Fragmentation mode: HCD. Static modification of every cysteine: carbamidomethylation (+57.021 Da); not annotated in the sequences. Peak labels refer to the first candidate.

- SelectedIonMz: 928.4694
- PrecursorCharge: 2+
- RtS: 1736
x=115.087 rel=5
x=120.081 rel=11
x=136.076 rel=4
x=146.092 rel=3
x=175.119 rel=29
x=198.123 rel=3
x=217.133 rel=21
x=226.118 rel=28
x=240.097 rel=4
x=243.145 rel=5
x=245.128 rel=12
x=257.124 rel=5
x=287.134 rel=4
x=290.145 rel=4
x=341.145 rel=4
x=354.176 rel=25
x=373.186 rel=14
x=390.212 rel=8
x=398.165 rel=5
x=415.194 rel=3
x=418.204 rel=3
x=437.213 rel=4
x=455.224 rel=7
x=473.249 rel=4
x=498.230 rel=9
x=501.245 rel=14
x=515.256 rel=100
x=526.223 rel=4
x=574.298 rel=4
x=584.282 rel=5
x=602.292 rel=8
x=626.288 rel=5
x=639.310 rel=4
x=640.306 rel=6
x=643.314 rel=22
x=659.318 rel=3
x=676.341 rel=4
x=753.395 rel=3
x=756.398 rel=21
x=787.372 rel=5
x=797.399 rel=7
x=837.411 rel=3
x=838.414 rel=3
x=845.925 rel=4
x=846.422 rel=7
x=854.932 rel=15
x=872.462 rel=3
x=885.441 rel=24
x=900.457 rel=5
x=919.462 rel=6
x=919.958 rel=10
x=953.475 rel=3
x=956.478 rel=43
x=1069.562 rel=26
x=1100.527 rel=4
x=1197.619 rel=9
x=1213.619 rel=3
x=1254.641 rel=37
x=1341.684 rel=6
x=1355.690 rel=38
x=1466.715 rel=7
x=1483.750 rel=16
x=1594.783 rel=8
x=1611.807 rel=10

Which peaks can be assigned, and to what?
175.119 y1 +R | 290.145 y2 +D | 418.204 y3 +Q | 515.256 y4 +P | 643.314 y5 +Q | 756.398 y6 +L | 885.441 y7 +E | 956.478 y8 +A | 1069.562 y9 +L | 1197.619 y10 +Q | 1254.641 y11 +G | 1355.690 y12 +T | 1483.750 y13 +Q | 1611.807 y14 +Q | 854.932 y15 2+ +P | 245.128 b2 +FP | 373.186 b3 +Q | 501.245 b4 +Q | 602.292 b5 +T | 659.318 b6 +G | 787.372 b7 +Q | 900.457 b8 +L | 1100.527 b10 +AE | 1213.619 b11 +L | 1341.684 b12 +Q | 498.230 y4-NH3 | 626.288 y5-NH3 | 1466.715 y13-NH3 | 1594.783 y14-NH3 | 797.399 y14-H2O 2+ | 845.925 y15-H2O 2+ | 846.422 y15-NH3 2+ | 584.282 b5-H2O | 953.475 b9-H2O | 217.133 a2 | 473.249 a4 | 574.298 a5 | 872.462 a8 | 919.462 parent-H2O 2+ | 919.958 parent-NH3 2+ | 198.123 internal PQ-CO | 226.118 internal PQ | 257.124 internal QQ | 287.134 internal QTG | 341.145 internal PQD | 354.176 internal PQQ | 415.194 internal QQTG | 455.224 internal PQQT | 640.306 internal PQQTGQ | 120.081 imm. F

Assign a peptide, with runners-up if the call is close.
FPQQTGQLAELQPQDR (confidence 0.99)

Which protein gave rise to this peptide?
Hepcidin (HAMP, P81172), residues 27 to 42.

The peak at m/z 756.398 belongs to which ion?
At m/z 756.398 the ion is y6, which denotes the last 6 residues (LQPQDR), charge 1+.

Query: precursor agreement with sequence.
Against the calculated m/z of 928.4685, the error is +1.0 ppm.

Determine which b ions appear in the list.
b2, b3, b4, b5, b6, b7, b8, b10, b11 and b12.